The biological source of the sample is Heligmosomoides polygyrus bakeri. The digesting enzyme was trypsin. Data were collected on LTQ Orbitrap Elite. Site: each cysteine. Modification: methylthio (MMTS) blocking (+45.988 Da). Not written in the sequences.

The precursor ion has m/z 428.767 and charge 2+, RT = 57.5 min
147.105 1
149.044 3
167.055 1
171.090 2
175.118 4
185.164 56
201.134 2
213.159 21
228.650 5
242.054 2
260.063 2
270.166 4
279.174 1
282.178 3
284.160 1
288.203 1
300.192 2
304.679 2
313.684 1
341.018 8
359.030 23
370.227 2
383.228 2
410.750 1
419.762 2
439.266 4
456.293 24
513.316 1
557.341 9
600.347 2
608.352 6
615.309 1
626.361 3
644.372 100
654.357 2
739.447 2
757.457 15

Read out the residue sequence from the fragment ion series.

From precursor m/z 428.767 and charge 2+, the neutral mass comes to 855.519 Da.

Take water plus a proton (19.018) as the start and read the y series from the C-terminus:
y1 175.118: +156.100 = R
y2 288.203: +113.085 = L/I
y4 456.293: +168.090 = a gap that may be A + P (this step gives no order)
y5 557.341: +101.048 = T
y6 644.372: +87.031 = S
y7 757.457: +113.085 = L/I
Remaining mass between the last y ion and MH+: 99.07 = V

b ladder (N-terminus first), start = proton (1.007):
b2 213.159: +212.152 = a gap that may be L/I + V (this step gives no order)
b3 300.192: +87.033 = S

Putting the steps together: VLST(168.090 Da)LR. This is not a full sequence. Leu and Ile weigh the same, so both are written L.

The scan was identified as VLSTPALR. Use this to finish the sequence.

PA accounts for the 168.090 gap (calc. 168.090).
Total: 855.518 Da calculated, 855.519 Da from the precursor.

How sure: firm, 99%
Assigned peaks:
* 175.118 = y1 +R
* 288.203 = y2 +L
* 456.293 = y4 +PA
* 228.650 = y4^2
* 557.341 = y5 +T
* 279.174 = y5^2
* 644.372 = y6 +S
* 757.457 = y7 +L
* 213.159 = b2 +VL
* 300.192 = b3 +S
* 439.266 = y4-NH3
* 270.166 = y5-H2O^2
* 626.361 = y6-H2O
* 313.684 = y6-H2O^2
* 739.447 = y7-H2O
* 370.227 = y7-H2O^2
* 282.178 = b3-H2O
* 383.228 = b4-H2O
* 185.164 = a2
* 419.762 = precursor-H2O^2